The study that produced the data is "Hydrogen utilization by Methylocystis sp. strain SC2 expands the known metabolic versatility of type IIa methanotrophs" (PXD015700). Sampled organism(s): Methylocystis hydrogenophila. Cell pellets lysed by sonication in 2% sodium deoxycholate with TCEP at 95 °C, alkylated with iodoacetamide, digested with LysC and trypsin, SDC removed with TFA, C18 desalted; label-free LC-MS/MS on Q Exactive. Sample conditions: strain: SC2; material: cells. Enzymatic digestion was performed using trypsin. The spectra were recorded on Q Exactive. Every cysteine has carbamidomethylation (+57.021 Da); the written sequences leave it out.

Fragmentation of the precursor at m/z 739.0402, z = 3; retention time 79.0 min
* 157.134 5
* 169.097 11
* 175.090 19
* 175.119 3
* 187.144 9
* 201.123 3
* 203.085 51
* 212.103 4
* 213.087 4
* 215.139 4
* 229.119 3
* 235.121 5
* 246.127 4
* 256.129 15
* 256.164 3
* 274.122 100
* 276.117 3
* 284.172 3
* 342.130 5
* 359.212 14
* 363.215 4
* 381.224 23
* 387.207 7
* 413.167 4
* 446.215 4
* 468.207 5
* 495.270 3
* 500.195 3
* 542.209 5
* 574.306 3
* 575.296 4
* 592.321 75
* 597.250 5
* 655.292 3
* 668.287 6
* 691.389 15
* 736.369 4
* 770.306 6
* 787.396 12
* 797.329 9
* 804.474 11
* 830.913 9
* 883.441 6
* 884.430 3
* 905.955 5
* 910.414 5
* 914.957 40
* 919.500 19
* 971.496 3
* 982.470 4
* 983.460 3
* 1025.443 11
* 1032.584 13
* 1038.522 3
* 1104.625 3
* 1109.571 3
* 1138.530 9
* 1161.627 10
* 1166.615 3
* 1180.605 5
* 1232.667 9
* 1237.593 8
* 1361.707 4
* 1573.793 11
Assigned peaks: {"y2": 284.17, "y3": 381.22, "y4": 495.27, "y5": 592.32, "y6": 691.39, "y7": 804.47, "y8": 919.50, "y9": 1032.58, "y10": 1161.63, "y11": 1232.67, "y12": 1361.71, "y14": 1573.79, "y14++": 787.40, "y15++": 830.91, "y17++": 914.96, "y18++": 971.50, "b2": 203.09, "b3": 274.12, "b4": 387.21, "b10": 983.46, "y3-H2O": 363.22, "y5-NH3": 575.30, "y17-H2O++": 905.96, "a2": 175.09, "a3": 246.13, "a4": 359.21, "PA internal": 169.10, "LD-CO internal": 201.12, "PN internal": 212.10, "PD internal": 213.09, "LD internal": 229.12, "PH internal": 235.12, "PAS internal": 256.13, "AAL internal": 256.16, "PDE internal": 342.13, "PDEA internal": 413.17, "PNPH internal": 446.22, "PASPD internal": 468.21, "PDEAE internal": 542.21, "PASPDE internal": 597.25, "PDEAEL internal": 655.29}
Candidates:
1) MAALPASPDEAELDLVPNPHK | secure
Elemental formula: C97H155N25O32S | Error: -0.1 ppm | Share of listed intensity explained: 82% | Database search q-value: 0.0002 | Precursor neutral mass: 2214.099 Da